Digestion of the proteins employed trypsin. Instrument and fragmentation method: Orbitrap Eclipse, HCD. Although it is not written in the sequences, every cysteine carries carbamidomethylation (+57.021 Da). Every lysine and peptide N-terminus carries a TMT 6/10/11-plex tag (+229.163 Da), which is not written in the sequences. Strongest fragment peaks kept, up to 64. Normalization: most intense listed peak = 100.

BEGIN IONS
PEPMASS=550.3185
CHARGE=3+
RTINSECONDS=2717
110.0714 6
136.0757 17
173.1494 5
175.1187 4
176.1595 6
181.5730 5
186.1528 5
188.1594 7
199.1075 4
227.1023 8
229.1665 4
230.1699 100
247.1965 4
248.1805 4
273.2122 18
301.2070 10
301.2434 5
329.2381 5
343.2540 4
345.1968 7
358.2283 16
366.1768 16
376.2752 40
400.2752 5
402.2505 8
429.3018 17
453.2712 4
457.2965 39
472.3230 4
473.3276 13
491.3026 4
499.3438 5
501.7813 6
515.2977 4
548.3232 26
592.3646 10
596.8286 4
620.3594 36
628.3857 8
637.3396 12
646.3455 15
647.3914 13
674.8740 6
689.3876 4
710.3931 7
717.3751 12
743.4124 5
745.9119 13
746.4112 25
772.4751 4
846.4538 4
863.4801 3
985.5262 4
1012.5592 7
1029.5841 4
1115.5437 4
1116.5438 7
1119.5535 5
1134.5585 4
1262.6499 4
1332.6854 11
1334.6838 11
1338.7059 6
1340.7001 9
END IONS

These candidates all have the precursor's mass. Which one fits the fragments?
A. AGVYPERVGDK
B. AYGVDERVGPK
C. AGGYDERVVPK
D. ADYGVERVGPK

A fits best.

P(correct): 0.99
Fragment annotation:
* 136.0757 = imm Y
* 199.1075 = int. PE-CO
* 227.1023 = int. PE
* 230.1699 = tag ion
* 273.2122 = a1
* 301.2070 = b1
* 358.2283 = b2
* 376.2752 = y1
* 402.2505 = y5^2
* 429.3018 = a3
* 457.2965 = b3
* 491.3026 = y2
* 501.7813 = b7^2
* 515.2977 = y7^2
* 548.3232 = y3
* 592.3646 = a4
* 596.8286 = y8^2
* 620.3594 = b4
* 637.3396 = b10^2
* 647.3914 = y4
* 674.8740 = y10^2
* 846.4538 = b6
* 985.5262 = b7-NH3
* 1012.5592 = y7-NH3
* 1029.5841 = y7